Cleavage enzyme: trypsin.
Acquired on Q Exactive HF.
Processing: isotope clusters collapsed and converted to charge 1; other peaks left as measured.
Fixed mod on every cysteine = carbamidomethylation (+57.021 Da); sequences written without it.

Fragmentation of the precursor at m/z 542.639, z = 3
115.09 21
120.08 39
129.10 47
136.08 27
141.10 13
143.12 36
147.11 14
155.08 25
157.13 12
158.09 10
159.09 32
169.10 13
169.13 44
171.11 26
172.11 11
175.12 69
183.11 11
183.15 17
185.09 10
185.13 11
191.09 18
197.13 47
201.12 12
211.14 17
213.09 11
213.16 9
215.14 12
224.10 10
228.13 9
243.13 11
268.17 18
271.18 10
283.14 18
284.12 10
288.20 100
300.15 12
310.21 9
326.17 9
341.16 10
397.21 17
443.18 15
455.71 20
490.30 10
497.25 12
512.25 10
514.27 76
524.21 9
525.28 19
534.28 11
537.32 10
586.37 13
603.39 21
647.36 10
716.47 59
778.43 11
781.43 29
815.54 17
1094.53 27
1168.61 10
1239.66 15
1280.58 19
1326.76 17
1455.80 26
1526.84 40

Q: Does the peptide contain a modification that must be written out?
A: No modifications to list.

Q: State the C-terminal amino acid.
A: Arginine (R).

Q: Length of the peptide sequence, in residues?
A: The peptide has 14 residues.

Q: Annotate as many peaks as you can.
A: y_2 288.20; y_1 175.12; y_13 1526.84; a_2 143.12; b_7 781.43; y_12 1455.80; b_2 171.11; y_11 1326.76; b_3 300.15; y_5 647.36; y_1-NH3 158.09; y_2-NH3 271.18

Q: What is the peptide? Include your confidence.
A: VAELRPDVVLMDIR
Posterior probability: 0.99

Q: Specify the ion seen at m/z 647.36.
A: For m/z 647.36, the assignment is y_5: the last 5 residues (LMDIR), charge 1+.

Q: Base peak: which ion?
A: The peak at m/z 288.20 is assigned to y_2, which represents the last 2 residues (IR), charge 1+.

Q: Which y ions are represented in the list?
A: y1, y2, y5, y11, y12 and y13.

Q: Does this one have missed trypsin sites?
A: None were missed.